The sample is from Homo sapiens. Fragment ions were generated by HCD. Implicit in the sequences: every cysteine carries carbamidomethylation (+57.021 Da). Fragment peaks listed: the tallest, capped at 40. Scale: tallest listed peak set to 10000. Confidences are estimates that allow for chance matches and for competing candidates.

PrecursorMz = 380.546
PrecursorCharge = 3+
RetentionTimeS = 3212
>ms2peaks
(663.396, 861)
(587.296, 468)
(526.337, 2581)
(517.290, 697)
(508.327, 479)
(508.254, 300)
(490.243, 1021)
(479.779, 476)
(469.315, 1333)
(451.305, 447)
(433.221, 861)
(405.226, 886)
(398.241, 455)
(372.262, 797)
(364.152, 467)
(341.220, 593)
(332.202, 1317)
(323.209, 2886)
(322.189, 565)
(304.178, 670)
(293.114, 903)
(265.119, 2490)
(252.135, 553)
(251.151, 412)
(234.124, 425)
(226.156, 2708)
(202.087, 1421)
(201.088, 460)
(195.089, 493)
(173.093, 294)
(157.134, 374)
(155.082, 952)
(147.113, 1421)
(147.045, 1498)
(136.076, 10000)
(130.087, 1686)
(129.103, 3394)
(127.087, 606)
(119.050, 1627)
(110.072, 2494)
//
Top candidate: YEALHGPPKK
Confidence: high, 99%
Elemental formula: C53H82N14O14 | Calculated mass: 1138.6135 Da | Cleavages seen: 7 of 9
Fragment ions: 110.072 [imm H] | 127.087 [GP-CO internal] | 129.103 [y1-H2O] | 130.087 [y1-NH3] | 136.076 [imm Y] | 147.113 [y1] | 155.082 [GP internal] | 173.093 [EA-CO internal] | 195.089 [HG internal] | 201.088 [EA internal] | 226.156 [PK internal] | 251.151 [LH internal] | 252.135 [GPP internal] | 265.119 [a2] | 293.114 [b2] | 322.189 [ALH internal] | 323.209 [PPK internal] | 332.202 [y6++] | 364.152 [b3] | 372.262 [y3] | 405.226 [LHGP internal] | 451.305 [y4-H2O] | 469.315 [y4] | 479.779 [y9-H2O++] | 526.337 [y5] | 663.396 [y6]